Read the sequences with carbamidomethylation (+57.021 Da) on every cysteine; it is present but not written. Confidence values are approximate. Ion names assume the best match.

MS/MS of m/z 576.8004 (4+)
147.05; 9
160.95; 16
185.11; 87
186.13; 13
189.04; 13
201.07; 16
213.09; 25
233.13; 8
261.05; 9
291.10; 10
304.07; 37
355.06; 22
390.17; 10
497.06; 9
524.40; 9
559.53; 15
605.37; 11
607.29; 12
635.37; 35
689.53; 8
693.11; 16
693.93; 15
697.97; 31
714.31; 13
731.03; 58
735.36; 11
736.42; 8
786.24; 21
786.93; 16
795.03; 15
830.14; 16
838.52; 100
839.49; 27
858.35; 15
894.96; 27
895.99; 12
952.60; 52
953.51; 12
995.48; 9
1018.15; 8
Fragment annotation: 147.05 (y1), 185.11 (a2), 213.09 (b2), 291.10 (y3), 559.53 (y17^3), 635.37 (y19^3), 697.97 (y21^3), 714.31 (y7), 731.03 (y15^2), 786.93 (b16-18^2), 795.03 (y16^2), 838.52 (y17^2), 858.35 (y9), 894.96 (y18^2), 952.60 (y19^2), 995.48 (y10), 1018.15 (y20^2)
Best candidate: VLGMDLSQGGHLTHGSPVNISGK, almost certain
Mods: none
Monoisotopic mass: 2303.1692 Da
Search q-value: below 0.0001
From protein: Serine hydroxymethyltransferase (glyA, D6GS73)
Protein's organism: Filifactor alocis
Observed mass: 2303.172 Da

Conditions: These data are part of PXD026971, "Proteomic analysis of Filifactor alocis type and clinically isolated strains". Species: Filifactor alocis. Recorded for this sample: material: cells; medium: fastidious anaerobe agar; time: 3 days; extract: tryptic digest (PreOmics iST). The digestion used trypsin. Note that the data were acquired on Orbitrap Fusion with HCD fragmentation. Low-resolution MS/MS; allow 0.5 m/z on fragment masses.